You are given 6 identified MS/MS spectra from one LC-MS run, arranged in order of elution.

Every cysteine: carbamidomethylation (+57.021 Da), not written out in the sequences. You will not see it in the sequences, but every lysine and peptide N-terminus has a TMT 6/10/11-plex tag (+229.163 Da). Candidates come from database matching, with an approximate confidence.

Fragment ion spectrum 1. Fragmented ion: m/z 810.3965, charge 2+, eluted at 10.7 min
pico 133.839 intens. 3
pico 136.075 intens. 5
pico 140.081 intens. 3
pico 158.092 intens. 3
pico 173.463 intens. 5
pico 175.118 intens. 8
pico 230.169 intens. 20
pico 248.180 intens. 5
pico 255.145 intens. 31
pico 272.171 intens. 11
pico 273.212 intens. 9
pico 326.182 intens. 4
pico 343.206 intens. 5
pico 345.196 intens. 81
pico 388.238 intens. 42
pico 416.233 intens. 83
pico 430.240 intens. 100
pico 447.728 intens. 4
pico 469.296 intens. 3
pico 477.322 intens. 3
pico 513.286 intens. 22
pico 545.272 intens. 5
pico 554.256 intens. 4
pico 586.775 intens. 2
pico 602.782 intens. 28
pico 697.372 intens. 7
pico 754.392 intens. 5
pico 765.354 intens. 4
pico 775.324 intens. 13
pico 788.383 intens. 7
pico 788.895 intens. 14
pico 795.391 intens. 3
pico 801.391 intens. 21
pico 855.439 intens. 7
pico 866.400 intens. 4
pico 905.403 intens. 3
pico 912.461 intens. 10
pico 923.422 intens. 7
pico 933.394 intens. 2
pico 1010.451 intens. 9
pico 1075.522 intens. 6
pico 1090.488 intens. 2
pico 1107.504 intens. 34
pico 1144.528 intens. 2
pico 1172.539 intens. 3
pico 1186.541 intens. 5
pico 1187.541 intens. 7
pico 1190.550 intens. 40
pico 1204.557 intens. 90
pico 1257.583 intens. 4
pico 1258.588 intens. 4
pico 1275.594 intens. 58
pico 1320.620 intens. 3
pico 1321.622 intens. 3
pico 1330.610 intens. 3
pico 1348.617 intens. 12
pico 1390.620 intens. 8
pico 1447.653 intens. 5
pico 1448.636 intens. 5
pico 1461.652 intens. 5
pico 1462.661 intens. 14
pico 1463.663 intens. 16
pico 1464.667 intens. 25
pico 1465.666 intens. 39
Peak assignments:
Y immonium	136.075
y1-NH3+	158.092
y1+	175.118
tag ion	230.169
y2-NH3+	255.145
y2+	272.171
y3-NH3+	326.182
y3+	343.206
b1+	345.196
a2+	388.238
b2+	416.233
y4+	430.240
b3+	513.286
y5+	545.272
y11++	554.256
y12++	602.782
b5+	697.372
b6+	754.392
y7+	765.354
precursor-H2O++	801.391
b7+	855.439
y8+	866.400
y9-H2O+	905.403
b8+	912.461
y9+	923.422
y10+	1010.451
b9+	1075.522
y11+	1107.504
b10-H2O+	1172.539
y12-H2O+	1186.541
y12-NH3+	1187.541
b10+	1190.550
y12+	1204.557
y13-H2O+	1257.583
y13-H2O+ isotope	1258.588
y13+	1275.594
a12+	1320.620
a12+ isotope	1321.622
b12-H2O+	1330.610
b12+	1348.617
Proposed sequence: DAPPSGTGYDSAPR
How sure: 99%
Modifications: only the fixed ones; Explained intensity: 80%; Backbone bonds with an ion: 13 of 13; Protein match: RRM domain-containing protein (CTHT_0062190, G0SE27)

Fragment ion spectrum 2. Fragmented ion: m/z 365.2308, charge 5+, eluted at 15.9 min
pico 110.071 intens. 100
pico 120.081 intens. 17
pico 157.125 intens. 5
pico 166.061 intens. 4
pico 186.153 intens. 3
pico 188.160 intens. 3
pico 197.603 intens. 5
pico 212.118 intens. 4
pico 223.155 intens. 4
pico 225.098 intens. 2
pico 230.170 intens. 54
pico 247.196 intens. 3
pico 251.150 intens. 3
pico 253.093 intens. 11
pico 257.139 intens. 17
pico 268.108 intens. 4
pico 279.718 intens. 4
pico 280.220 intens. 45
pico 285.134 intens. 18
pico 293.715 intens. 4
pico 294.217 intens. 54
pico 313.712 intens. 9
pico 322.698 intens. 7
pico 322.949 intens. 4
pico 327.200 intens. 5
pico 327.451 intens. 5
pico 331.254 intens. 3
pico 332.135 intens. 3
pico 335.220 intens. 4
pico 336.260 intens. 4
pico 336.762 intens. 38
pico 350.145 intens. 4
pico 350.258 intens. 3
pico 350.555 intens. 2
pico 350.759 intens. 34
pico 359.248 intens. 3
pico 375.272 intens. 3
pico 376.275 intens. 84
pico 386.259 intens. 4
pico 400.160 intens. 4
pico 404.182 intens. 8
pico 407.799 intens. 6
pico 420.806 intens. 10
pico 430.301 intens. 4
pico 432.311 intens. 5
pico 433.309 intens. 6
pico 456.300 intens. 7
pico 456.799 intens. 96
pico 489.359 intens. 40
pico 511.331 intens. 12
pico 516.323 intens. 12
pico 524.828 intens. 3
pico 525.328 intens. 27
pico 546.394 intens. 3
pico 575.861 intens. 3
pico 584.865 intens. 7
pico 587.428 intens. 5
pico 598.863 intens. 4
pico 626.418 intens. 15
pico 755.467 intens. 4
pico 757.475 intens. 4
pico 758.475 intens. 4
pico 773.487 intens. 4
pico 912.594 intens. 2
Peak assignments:
H immonium	110.071
F immonium	120.081
internal-HL-CO	223.155
internal-DH-CO	225.098
tag ion	230.170
internal-HL	251.150
internal-DH	253.093
internal-HF-CO	257.139
internal-HF	285.134
b1++	294.217
y3++	313.712
internal-PDH	350.145
b5+++	350.555
b2++	350.759
y1-NH3+	359.248
y1+	376.275
internal-DHF	400.160
b4++	456.799
y2+	489.359
b5-H2O++	516.323
b5++	525.328
b1+	587.428
b6++	598.863
y3+	626.418
y4+	773.487
b4+	912.594
Proposed sequence: KLPDHFHLK
How sure: 99%
Modifications: only the fixed ones; Explained intensity: 71%; Backbone bonds with an ion: 7 of 8; Protein match: Uncharacterized protein (CTHT_0069900, G0SHG1)

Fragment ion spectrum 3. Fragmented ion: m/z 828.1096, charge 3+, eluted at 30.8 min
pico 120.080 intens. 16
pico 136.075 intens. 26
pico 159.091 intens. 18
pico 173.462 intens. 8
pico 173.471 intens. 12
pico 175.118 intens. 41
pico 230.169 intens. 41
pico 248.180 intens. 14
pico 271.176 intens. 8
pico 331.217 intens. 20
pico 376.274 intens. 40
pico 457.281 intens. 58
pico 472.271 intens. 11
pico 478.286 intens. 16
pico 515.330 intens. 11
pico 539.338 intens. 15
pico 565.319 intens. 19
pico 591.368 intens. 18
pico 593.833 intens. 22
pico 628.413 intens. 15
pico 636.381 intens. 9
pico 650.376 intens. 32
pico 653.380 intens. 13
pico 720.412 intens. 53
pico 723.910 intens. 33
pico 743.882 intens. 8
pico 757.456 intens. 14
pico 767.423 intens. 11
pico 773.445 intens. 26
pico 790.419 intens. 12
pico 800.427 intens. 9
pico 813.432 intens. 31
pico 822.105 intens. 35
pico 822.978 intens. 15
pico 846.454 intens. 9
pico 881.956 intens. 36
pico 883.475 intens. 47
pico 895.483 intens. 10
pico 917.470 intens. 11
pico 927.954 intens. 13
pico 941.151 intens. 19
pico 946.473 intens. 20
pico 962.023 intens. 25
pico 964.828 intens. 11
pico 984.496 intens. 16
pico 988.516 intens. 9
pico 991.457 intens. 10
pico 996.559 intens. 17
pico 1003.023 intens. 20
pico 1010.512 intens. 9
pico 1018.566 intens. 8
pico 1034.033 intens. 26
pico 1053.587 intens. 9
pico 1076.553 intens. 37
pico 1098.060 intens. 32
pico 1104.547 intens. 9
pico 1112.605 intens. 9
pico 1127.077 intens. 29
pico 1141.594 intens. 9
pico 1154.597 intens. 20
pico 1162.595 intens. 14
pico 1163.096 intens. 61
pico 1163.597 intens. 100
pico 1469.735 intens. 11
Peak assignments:
F immonium	120.080
Y immonium	136.075
y1+	175.118
tag ion	230.169
y2-NH3+	271.176
b1+	331.217
y7++	457.281
b2+	478.286
y4+	515.330
y9++	565.319
b3+	591.368
y5+	628.413
b4+	720.412
y13++	743.882
y6+	757.456
y14++	800.427
precursor-H2O+++	822.105
y15++	881.956
b5+	883.475
b14++	927.954
y16++	946.473
b15++	984.496
b6+	996.559
y17++	1003.023
b16++	1034.033
b7+	1053.587
y18++	1076.553
b17++	1098.060
y9-NH3+	1112.605
b18++	1154.597
y13-NH3+	1469.735
Proposed sequence: TFLEYLGNGETDREIVQLR
How sure: 99%
Modifications: only the fixed ones; Explained intensity: 52%; Backbone bonds with an ion: 15 of 18; Protein match: Serine hydroxymethyltransferase (CTHT_0047070, G0S9T2)

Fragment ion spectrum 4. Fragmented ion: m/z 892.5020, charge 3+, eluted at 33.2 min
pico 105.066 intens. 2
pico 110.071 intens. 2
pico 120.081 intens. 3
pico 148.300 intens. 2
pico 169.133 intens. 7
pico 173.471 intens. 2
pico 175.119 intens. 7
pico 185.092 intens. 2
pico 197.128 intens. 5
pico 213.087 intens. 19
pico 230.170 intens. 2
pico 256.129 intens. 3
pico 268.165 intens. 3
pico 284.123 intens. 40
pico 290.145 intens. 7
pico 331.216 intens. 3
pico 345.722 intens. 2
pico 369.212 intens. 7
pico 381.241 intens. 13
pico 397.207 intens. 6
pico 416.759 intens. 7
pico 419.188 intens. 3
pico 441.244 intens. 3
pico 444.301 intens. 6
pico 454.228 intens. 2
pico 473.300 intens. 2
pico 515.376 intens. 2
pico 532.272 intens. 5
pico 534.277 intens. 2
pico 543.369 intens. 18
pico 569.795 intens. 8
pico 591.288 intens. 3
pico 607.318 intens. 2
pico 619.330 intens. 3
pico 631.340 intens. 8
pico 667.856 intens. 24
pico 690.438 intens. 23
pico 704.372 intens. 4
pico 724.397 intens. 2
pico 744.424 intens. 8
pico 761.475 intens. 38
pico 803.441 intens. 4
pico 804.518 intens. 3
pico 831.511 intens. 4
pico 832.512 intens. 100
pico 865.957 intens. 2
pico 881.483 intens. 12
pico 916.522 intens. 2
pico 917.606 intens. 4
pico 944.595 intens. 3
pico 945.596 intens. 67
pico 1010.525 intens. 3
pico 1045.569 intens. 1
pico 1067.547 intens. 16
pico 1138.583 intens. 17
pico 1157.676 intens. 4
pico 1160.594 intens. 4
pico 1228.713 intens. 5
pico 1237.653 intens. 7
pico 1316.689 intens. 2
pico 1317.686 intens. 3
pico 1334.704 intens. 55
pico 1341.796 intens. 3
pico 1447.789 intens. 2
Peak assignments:
H immonium	110.071
F immonium	120.081
internal-PV-CO	169.133
y1+	175.119
internal-PD-CO	185.092
internal-PV	197.128
internal-PD	213.087
tag ion	230.170
internal-PVA	268.165
internal-PDA	284.123
y2+	290.145
b1+	331.216
internal-AIPD	397.207
y3+	419.188
y7++	441.244
b2+	444.301
internal-PVAGE	454.228
a3+	515.376
y4+	532.272
y9++	534.277
b3+	543.369
y10++	569.795
internal-PVAGEH	591.288
y11++	619.330
y5+	631.340
y12++	667.856
b4+	690.438
y13++	724.397
y6+	744.424
b5+	761.475
a6+	804.518
b6+	832.512
y16++	865.957
y7+	881.483
a7+	917.606
b7+	945.596
y8+	1010.525
y9+	1067.547
y10+	1138.583
b9+	1157.676
b10+	1228.713
y11+	1237.653
y12-H2O+	1316.689
y12-NH3+	1317.686
y12+	1334.704
b11+	1341.796
y13+	1447.789
Proposed sequence: TLVFAAIPDALPVAGEHLVIEDR
How sure: 99%
Modifications: only the fixed ones; Explained intensity: 90%; Backbone bonds with an ion: 21 of 22; Protein match: Dehydrogenase FUB6 (CTHT_0049510, G0SBA4)

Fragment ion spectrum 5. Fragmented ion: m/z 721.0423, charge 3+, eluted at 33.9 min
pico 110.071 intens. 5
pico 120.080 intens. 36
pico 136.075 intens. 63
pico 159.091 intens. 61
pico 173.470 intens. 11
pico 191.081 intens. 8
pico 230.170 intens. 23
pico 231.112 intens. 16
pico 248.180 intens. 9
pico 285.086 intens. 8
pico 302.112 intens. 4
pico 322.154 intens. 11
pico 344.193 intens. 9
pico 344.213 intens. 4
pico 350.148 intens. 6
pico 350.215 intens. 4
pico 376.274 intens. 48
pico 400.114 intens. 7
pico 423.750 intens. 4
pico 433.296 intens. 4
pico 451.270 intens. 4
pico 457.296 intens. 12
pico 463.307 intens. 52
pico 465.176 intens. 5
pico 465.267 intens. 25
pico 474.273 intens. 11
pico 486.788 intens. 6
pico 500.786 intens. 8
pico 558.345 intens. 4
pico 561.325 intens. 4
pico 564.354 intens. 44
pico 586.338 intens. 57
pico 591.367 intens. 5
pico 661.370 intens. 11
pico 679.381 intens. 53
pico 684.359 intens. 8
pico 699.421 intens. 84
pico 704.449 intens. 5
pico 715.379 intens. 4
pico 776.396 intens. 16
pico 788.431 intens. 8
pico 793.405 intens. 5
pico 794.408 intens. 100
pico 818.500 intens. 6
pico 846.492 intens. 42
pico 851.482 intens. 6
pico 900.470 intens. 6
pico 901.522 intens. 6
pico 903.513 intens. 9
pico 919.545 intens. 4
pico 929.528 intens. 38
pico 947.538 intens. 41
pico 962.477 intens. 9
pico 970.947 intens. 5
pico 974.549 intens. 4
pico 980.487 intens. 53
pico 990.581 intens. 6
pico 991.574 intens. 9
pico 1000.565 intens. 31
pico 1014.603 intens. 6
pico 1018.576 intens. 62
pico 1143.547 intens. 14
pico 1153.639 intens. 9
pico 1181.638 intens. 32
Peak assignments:
F immonium	120.080
Y immonium	136.075
W immonium	159.091
tag ion	230.170
internal-WD	302.112
internal-YW-CO	322.154
b1+	344.213
internal-YW	350.148
y1+	376.274
b2+	457.296
y2+	463.307
internal-YWD	465.176
a3+	558.345
y3+	564.354
b3+	586.338
y4-H2O+	661.370
y4+	679.381
b4+	699.421
y5-H2O+	776.396
y5+	794.408
a5+	818.500
b5+	846.492
a6+	919.545
b6-H2O+	929.528
b6+	947.538
y6-H2O+	962.477
y6+	980.487
a7+	990.581
b7-H2O+	1000.565
b7+	1018.576
y7+	1143.547
a8+	1153.639
b8+	1181.638
Proposed sequence: NLELFTAYWDDTSK
How sure: 99%
Modifications: only the fixed ones; Explained intensity: 82%; Backbone bonds with an ion: 13 of 13; Protein match: Uncharacterized protein (CTHT_0048650, G0SB26)

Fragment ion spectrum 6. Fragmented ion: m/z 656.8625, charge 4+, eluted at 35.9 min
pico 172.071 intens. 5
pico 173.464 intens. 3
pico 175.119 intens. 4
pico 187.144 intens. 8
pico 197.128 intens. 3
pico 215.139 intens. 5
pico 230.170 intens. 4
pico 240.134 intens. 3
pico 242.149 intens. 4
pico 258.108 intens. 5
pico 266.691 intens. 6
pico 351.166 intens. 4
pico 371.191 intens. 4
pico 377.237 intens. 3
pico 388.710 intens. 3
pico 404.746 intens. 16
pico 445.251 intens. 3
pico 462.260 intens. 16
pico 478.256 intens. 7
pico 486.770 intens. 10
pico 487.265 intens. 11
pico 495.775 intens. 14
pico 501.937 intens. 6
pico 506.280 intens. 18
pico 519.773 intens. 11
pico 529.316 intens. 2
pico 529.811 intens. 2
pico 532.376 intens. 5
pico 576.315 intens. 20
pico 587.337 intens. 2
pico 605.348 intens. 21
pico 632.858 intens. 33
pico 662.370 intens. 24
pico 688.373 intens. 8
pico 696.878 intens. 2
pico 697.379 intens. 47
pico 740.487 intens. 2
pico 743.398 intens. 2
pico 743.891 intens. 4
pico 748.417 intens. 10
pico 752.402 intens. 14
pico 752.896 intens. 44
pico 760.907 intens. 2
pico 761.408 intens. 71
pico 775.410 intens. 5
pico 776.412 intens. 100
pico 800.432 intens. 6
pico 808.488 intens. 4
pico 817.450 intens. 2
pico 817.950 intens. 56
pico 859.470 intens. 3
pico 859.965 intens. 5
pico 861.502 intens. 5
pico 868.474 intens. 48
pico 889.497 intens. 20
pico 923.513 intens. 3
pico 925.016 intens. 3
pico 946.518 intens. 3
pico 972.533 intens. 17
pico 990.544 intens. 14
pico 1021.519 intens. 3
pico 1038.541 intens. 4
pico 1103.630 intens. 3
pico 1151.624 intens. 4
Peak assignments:
internal-GN	172.071
y1+	175.119
internal-IT-CO	187.144
internal-IT-H2O	197.128
internal-IT	215.139
tag ion	230.170
internal-LQ	242.149
internal-QE	258.108
y2++	266.691
internal-LQE	371.191
b1+	377.237
y4++	404.746
y5++	462.260
b2+	506.280
y6++	519.773
y2+	532.376
y7++	576.315
b3-H2O+	587.337
b3+	605.348
y8++	632.858
b4+	662.370
y9-H2O++	688.373
y9++	697.379
a5+	748.417
y10-H2O++	752.402
y10-NH3++	752.896
y10++	761.408
b5+	776.412
y4+	808.488
y11++	817.950
y12-H2O++	859.470
y12-NH3++	859.965
a6+	861.502
y12++	868.474
b6+	889.497
y5+	923.513
y13++	925.016
b7-H2O+	972.533
b7+	990.544
y6-NH3+	1021.519
y6+	1038.541
b8+	1103.630
y7+	1151.624
Proposed sequence: FEVGNITLQELLDDFEKR
How sure: 99%
Modifications: only the fixed ones; Explained intensity: 88%; Backbone bonds with an ion: 16 of 17; Protein match: peptidylprolyl isomerase (CTHT_0030680, G0S447)

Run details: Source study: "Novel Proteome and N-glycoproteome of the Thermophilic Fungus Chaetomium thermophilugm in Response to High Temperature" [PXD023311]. The sample was sourced from Thermochaetoides thermophila. Experimental condition: strain: CGMCC 3.17990; material: mycelium; medium: CCM medium; time: 3 days growth; temperature: 30, 50 and 55 °C mixed in one TMT set; fraction: 4. Enzyme used for proteolysis: trypsin. Instrument = Q Exactive Plus; fragmentation = HCD.